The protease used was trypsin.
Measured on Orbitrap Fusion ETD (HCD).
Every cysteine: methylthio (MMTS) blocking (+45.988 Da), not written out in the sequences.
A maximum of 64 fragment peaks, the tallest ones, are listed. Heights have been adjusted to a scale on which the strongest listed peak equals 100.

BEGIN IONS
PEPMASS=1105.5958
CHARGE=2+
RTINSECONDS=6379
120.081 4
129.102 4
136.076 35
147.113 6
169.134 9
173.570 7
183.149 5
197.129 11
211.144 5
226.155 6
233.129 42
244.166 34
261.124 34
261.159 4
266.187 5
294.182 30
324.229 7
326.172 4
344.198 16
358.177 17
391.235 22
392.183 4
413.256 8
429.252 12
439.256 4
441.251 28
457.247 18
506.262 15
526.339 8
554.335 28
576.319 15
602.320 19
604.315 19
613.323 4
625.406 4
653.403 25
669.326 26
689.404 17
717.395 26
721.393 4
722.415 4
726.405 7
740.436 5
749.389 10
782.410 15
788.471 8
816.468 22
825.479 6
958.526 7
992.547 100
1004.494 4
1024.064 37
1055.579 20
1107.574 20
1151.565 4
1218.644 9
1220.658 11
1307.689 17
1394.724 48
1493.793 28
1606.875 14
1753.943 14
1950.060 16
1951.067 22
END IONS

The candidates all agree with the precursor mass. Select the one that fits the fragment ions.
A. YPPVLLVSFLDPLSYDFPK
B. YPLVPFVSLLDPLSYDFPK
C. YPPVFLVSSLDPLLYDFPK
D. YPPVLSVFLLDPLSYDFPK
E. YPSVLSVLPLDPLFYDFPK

C = YPPVFLVSSLDPLLYDFPK.

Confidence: 0.99
Peak identities:
- 147.113: y1
- 244.166: y2
- 391.235: y3
- 506.262: y4
- 669.326: y5
- 782.410: y6
- 992.547: y8
- 1107.574: y9
- 1220.658: y10
- 1307.689: y11
- 1394.724: y12
- 1493.793: y13
- 1606.875: y14
- 1753.943: y15
- 1950.060: y17
- 1024.064: y18^2+
- 261.124: b2
- 358.177: b3
- 457.247: b4
- 604.315: b5
- 717.395: b6
- 816.468: b7
- 1218.644: b11
- 129.102: y1-18
- 226.155: y2-18
- 602.320: y10-17^2+
- 233.129: a2
- 429.252: a4
- 576.319: a5
- 689.404: a6
- 788.471: a7
- 169.134: int PV-28
- 183.149: int PL-28
- 197.129: int PV
- 211.144: int PL
- 261.159: int FL
- 294.182: int PPV
- 324.229: int PLL
- 326.172: int LDP
- 344.198: int PVF
- 392.183: int LYD
- 439.256: int LDPL
- 441.251: int PPVF
- 554.335: int PPVFL
- 653.403: int PPVFLV
- 749.389: int PLLYDF
- 120.081: Imm-F
- 136.076: Imm-Y
- 1951.067: y17 iso1